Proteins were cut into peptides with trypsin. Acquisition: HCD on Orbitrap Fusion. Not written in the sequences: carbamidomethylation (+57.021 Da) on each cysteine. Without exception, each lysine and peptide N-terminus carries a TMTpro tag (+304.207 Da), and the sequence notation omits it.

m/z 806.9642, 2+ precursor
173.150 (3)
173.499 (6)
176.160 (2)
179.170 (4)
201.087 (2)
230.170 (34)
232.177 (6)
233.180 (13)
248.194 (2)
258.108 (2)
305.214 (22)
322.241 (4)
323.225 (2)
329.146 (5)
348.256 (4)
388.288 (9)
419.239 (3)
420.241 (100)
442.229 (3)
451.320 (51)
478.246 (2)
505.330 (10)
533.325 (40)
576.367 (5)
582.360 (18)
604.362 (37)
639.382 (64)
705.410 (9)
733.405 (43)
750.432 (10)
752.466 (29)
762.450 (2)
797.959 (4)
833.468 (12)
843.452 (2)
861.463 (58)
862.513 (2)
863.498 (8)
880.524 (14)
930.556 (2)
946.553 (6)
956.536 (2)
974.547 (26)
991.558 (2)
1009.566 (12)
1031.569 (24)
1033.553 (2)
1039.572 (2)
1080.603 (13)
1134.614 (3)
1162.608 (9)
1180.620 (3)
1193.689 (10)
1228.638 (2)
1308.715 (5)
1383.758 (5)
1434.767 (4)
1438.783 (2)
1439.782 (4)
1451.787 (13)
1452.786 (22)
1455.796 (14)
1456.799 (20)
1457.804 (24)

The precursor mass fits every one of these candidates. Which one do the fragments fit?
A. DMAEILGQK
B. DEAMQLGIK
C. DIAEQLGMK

C, which is DIAEQLGMK.

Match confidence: 0.99
Peak identities: y1 = 451.320, y2 = 582.360, y3 = 639.382, y4 = 752.466, y5 = 880.524, y6 = 1009.566, y7 = 1080.603, y8 = 1193.689, b1 = 420.241, b2 = 533.325, b3 = 604.362, b4 = 733.405, b5 = 861.463, b6 = 974.547, b7 = 1031.569, b8 = 1162.608, y5-NH3 = 863.498, y6-H2O = 991.558, b5-H2O = 843.452, b6-H2O = 956.536, a2 = 505.330, a3 = 576.367, a4 = 705.410, a5 = 833.468, a6 = 946.553, a8 = 1134.614, precursor-H2O^2+ = 797.959, internal AE = 201.087, internal EQ = 258.108, internal AEQ = 329.146, internal IAEQ = 442.229, cleaved tag = 305.214